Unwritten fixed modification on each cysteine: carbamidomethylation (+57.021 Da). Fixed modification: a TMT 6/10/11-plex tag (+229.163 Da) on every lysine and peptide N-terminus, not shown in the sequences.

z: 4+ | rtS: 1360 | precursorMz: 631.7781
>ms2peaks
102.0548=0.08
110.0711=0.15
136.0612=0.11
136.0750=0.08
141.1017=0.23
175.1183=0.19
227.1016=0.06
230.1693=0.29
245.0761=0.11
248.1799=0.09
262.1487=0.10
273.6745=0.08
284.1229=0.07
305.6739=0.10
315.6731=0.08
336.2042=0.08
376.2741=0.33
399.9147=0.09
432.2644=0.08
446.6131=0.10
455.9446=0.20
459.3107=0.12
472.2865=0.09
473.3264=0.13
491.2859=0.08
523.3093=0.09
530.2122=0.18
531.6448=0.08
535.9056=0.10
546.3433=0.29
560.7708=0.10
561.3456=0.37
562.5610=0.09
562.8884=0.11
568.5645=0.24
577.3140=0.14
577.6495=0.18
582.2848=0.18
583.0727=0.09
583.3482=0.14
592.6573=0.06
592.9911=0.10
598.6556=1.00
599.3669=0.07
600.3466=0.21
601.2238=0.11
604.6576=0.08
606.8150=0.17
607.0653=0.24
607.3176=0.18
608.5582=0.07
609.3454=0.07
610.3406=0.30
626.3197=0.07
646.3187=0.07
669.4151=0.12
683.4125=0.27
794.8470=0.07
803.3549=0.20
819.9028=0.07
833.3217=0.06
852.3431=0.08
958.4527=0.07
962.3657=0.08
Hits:
1. GRLDS[+79.9663]GDHS[+79.9663]ENEDISM[+15.9949]K, very likely, 90%
Mods: phosphorylation on S5, phosphorylation on S9 and oxidation on M16; Molecular formula: C90[13C]8H162N26[15N]2O43P2S; Monoisotopic mass: 2523.0756 Da; Mass error: +3.1 ppm; Share of listed intensity explained: 22%; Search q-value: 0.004; Measured neutral mass: 2523.083 Da
Fragment ions:
102.0548 immonium E
110.0711 immonium H
230.1693 tag ion
273.6745 y3-CH4SO^2
305.6739 y3^2
336.2042 b4^2
376.2741 y1
459.3107 y2-CH4SO
523.3093 y2
546.3433 y3-CH4SO
601.2238 b13^3
610.3406 y3
852.3431 b13-H3PO4^2

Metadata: In terms of species, the sample is from Danio rerio. Digestion enzyme: trypsin. Spectra were acquired by HCD fragmentation; the instrument was Q Exactive Plus.